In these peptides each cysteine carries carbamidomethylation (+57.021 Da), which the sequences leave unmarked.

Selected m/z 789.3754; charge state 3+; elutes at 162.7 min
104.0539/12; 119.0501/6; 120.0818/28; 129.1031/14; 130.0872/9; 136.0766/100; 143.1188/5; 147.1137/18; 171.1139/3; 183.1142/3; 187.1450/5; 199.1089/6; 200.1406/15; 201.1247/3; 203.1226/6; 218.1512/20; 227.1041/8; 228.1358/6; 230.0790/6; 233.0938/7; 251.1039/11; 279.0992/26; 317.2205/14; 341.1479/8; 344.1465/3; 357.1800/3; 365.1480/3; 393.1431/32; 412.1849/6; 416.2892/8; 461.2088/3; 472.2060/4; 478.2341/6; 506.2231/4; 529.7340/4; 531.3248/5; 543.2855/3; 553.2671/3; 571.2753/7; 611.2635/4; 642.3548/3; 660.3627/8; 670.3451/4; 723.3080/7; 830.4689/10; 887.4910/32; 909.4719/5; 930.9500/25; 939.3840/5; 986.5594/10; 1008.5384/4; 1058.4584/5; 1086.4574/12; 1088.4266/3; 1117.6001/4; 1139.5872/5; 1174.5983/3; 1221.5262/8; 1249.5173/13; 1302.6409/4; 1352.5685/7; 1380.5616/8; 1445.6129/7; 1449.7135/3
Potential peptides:
1. YDNLPENAFYMVGGIEDVVAK with a sodium ion in place of a proton (+21.982 Da) (unlocalised) [90%]
Protein match: ATP synthase subunit beta (ATP2, A0A1D8PKZ9)
Species: Candida albicans
Marked peaks: 147.1137: y1, 218.1512: y2, 317.2205: y3, 416.2892: y4, 660.3627: y6, 830.4689: y8, 887.4910: y9, 986.5594: y10, 1117.6001: y11, 930.9500: y17++, 279.0992: b2, 393.1431: b3, 506.2231: b4, 939.3840: b8, 1086.4574: b9, 1249.5173: b10, 1380.5616: b11, 129.1031: y1-H2O, 130.0872: y1-NH3, 200.1406: y2-H2O, 201.1247: y2-NH3, 642.3548: y6-H2O, 251.1039: a2, 365.1480: a3, 478.2341: a4, 1058.4584: a9, 1221.5262: a10, 1352.5685: a11, 143.1188: internal GI-CO, 171.1139: internal GI, 228.1358: internal NL, 230.0790: internal DN, 344.1465: internal EDV, 357.1800: internal GGIE, 104.0539: Imm-M, 120.0818: Imm-F, 136.0766: Imm-Y

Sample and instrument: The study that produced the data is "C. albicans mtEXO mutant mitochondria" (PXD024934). The biological material was derived from Candida albicans. The study examines how loss of the main mitochondrial RNA-degrading complex (mtEXO) changes the mitochondrial proteome of Candida albicans. Proteins from mitochondria isolated from mutant and control strains were compared by LC-MS/MS. Enzyme used for proteolysis: trypsin. The instrument was LTQ Orbitrap Elite, and the fragmentation method was HCD.